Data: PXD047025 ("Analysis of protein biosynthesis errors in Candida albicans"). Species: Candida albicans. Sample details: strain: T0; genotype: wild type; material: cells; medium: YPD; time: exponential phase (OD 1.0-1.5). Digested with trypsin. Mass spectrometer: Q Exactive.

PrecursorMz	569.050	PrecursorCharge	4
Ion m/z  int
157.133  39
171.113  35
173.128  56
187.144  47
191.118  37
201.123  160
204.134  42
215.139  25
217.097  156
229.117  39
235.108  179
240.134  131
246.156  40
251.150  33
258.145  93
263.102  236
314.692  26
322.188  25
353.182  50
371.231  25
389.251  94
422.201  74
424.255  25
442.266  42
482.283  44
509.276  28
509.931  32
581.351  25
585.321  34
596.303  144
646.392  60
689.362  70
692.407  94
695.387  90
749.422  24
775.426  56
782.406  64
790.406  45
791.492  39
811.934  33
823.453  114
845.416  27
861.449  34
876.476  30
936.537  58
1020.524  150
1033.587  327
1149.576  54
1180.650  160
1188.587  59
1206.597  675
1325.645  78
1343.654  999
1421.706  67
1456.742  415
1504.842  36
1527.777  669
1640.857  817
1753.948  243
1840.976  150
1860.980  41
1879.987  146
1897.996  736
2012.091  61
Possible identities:
  FDLGSLLALHGEGSTEEKGK[Carbamidomethyl]K, 0.35
  FDLGSLLALHGEGSTEEKGKK[Carbamidomethyl], 0.35
Precursor neutral mass: 2272.171 Da
Interpreted peaks (first sequence): 171.113 = internal LG; 173.128 = internal SL-CO; 201.123 = internal SL; 229.117 = internal DL; 235.108 = a2; 240.134 = internal EK-H2O; 251.150 = internal LH; 258.145 = internal EK; 263.102 = b2; 314.692 = y5-H2O++; 322.188 = internal ALH; 371.231 = internal LGSL; 389.251 = y3; 509.931 = y14+++; 585.321 = y16+++; 646.392 = y5; 775.426 = y6; 811.934 = y15-H2O++; 876.476 = y7; 1020.524 = y9; 1149.576 = y10; 1188.587 = y11-H2O; 1206.597 = y11; 1325.645 = y12-H2O; 1343.654 = y12; 1456.742 = y13; 1527.777 = y14; 1640.857 = y15; 1753.948 = y16; 1840.976 = y17; 1879.987 = y18-H2O; 1897.996 = y18